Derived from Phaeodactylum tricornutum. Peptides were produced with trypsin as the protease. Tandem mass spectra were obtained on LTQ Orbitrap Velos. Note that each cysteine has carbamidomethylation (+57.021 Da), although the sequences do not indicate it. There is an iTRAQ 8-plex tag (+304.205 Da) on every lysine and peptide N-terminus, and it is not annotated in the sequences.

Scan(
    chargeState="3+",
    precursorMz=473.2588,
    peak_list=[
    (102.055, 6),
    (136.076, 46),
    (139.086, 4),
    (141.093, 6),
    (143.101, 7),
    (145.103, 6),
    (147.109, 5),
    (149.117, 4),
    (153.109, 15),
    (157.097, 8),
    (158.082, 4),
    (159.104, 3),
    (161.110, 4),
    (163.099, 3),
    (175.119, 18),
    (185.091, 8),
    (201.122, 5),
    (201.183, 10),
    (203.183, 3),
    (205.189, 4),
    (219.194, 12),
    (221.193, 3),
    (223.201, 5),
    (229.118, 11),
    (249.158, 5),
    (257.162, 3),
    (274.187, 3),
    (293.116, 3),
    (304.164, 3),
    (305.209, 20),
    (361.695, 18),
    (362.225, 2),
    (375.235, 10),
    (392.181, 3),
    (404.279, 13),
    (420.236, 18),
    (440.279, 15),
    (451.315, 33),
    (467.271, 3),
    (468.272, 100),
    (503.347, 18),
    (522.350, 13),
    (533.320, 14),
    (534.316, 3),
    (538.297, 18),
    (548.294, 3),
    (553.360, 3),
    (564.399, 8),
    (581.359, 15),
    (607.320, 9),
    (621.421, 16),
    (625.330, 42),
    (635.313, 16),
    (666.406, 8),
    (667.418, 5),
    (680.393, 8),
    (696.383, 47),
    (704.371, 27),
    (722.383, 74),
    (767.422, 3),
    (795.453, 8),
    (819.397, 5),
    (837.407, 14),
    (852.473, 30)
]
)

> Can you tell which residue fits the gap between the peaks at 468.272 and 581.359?
The spacing comes out at 113.087. That corresponds to leucine or isoleucine (L/I), residue mass 113.084.

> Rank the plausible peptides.
YIDPSYTVR
Probability: 99%

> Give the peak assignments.
immonium Y: 136.076
int. PS-CO: 157.097
y1: 175.119
int. PS: 185.091
int. TV: 201.122
int. ID: 229.118
y2-NH3: 257.162
y2: 274.187
y5-H2O++: 304.164
y6++: 361.695
y3: 375.235
a1: 440.279
b1: 468.272
y4: 538.297
a2: 553.360
b2: 581.359
y5-H2O: 607.320
y5: 625.330
b3: 696.383
y6-H2O: 704.371
y6: 722.383
y7-H2O: 819.397
y7: 837.407

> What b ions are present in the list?
b1, b2 and b3.

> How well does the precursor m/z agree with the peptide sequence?
The calculated m/z is 473.2591, so the error is -0.7 ppm.